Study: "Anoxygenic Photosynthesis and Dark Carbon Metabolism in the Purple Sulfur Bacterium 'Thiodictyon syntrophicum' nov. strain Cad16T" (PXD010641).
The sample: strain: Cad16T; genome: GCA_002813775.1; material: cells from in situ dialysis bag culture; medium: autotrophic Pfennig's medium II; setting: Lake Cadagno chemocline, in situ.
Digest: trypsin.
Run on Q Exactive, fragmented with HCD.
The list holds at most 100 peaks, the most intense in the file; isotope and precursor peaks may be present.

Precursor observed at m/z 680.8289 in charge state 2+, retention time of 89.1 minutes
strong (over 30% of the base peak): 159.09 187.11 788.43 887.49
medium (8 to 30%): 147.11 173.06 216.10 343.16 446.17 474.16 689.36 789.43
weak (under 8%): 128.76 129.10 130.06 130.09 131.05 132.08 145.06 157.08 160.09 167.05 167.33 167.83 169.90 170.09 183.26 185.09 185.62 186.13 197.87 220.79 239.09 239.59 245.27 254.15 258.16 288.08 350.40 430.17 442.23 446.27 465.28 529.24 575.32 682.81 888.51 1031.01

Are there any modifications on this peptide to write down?
Nope.

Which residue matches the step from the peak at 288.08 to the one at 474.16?
Observed difference: 186.08. Matching residue: tryptophan (W). Residue mass: 186.08.

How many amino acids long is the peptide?
11 residues in total.

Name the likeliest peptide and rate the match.
DGDWVVNEWIK (prob. 99%)

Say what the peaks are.
y1-H2O at 129.10 | y1-NH3 at 130.09 | a2 at 145.06 | y1 at 147.11 | immonium W at 159.09 | immonium W isotope at 160.09 | b2 at 173.06 | b3 at 288.08 | internal-VNE at 343.16 | internal-NEW at 430.17 | internal-VVNE at 442.23 | a4 at 446.17 | y3 at 446.27 | b4 at 474.16 | internal-VNEW at 529.24 | y4 at 575.32 | y5 at 689.36 | y6 at 788.43 | y6 isotope at 789.43 | y7 at 887.49

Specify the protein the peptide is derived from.
2,3,4,5-tetrahydropyridine-2,6-dicarboxylate N-succinyltransferase (dapD, A0A2K8U6Y6), residues 50 to 60.